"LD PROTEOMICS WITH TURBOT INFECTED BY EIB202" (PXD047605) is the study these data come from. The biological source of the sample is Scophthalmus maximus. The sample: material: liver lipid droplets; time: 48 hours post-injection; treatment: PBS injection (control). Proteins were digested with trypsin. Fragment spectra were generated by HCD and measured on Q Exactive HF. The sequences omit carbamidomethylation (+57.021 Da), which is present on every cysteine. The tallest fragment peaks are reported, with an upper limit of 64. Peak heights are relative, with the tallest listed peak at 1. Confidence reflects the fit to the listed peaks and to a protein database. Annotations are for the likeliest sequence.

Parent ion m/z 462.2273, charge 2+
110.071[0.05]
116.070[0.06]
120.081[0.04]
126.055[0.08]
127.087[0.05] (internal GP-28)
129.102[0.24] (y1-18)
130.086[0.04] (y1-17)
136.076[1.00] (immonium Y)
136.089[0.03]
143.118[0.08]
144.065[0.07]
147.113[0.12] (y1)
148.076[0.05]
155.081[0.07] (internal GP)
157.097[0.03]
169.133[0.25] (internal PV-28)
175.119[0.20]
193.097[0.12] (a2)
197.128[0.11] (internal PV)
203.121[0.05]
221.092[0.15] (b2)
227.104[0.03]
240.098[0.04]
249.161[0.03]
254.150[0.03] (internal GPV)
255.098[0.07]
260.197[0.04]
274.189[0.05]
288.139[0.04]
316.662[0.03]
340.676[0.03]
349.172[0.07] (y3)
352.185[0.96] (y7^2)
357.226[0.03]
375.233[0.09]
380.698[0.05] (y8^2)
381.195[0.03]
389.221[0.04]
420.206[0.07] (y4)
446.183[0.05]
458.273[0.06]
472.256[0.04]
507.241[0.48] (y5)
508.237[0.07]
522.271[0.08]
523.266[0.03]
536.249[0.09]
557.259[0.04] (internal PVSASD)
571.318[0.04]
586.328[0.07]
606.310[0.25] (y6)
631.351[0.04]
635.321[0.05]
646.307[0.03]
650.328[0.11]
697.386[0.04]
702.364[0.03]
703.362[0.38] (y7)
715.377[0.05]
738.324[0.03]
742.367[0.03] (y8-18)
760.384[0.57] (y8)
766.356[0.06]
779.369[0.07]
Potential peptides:
1. YGPVSASDK, high
Mods: none; Backbone bonds with an ion: 7 of 8; Residues the ladder does not order: S7-D8